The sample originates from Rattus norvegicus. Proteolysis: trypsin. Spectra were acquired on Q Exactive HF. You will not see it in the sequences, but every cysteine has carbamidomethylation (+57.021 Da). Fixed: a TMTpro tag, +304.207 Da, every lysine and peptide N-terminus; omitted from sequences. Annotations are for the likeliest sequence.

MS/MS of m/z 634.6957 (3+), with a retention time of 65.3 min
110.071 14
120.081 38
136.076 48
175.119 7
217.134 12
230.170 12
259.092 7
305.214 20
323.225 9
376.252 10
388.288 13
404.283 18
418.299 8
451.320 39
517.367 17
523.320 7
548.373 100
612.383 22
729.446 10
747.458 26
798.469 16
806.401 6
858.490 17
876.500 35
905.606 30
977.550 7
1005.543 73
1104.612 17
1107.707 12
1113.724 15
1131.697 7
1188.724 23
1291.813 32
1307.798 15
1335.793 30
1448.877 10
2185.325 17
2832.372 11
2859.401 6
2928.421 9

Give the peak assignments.
- y2, 548.373
- b6, 1005.543
- imm. Y, 136.076
- y1, 451.320
- b5, 876.500
- b4, 747.458
- tag ion, 305.214
- b1, 404.283
- b2, 517.367
- b5-H2O, 858.490
- b7, 1104.612
- y4, 798.469
- b4-H2O, 729.446
- internal-EE, 259.092
- a6, 977.550

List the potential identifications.
1) VLETEEVYSPK (very strong)

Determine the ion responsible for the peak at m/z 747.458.
m/z 747.458 corresponds to b4, i.e. the first 4 residues (VLET), charge 1+.